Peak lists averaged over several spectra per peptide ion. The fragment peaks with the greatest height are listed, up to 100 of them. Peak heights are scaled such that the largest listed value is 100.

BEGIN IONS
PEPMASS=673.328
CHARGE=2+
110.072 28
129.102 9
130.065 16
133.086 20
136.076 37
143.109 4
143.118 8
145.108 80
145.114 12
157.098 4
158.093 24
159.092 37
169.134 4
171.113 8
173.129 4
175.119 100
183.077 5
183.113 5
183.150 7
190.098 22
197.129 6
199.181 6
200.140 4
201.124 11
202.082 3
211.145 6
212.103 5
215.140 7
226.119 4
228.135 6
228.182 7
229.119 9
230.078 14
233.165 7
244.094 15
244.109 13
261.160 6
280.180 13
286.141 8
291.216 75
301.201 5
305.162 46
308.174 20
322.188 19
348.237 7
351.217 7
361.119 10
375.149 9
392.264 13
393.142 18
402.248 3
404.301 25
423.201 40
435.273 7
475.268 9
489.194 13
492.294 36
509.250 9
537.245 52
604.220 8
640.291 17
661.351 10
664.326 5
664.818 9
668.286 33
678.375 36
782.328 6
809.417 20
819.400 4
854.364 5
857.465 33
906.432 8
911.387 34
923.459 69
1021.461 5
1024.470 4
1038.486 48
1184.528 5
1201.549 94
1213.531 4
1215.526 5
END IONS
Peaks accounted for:
175.12 → y1 +R
322.19 → y2 +F
435.27 → y3 +I
492.29 → y4 +G
678.38 → y5 +W
809.42 → y6 +M
923.46 → y7 +N
1038.49 → y8 +D
308.17 → b1 +[+144.1021]-Y
423.20 → b2 +D
537.25 → b3 +N
668.29 → b4 +M
854.36 → b5 +W
911.39 → b6 +G
1024.47 → b7 +I
158.09 → y1-NH3
305.16 → y2-NH3
475.27 → y4-NH3
661.35 → y5-NH3
906.43 → y7-NH3
1021.46 → y8-NH3
280.18 → a1
509.25 → a3
640.29 → a4
664.33 → precursor-H2O(2+)
664.82 → precursor-NH3(2+)
143.12 → internal GI-CO
171.11 → internal GI
202.08 → internal DN-CO
230.08 → internal DN
233.17 → internal IF-CO
244.11 → internal WG
261.16 → internal IF
361.12 → internal DNM
375.15 → internal MWG
489.19 → internal NMWG
136.08 → imm(Y)
159.09 → imm(W)
145.11 → tag ion
Sequences that fit:
1) [+144.1021]-YDNMWGIFR, 0.99
Mods: an iTRAQ 4-plex tag on the N-terminus; Theoretical neutral mass: 1344.6407 Da; Bonds covered: 8 of 8

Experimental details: Sample source (organism): Plasmodium falciparum. The technique used to fragment the peptides was HCD.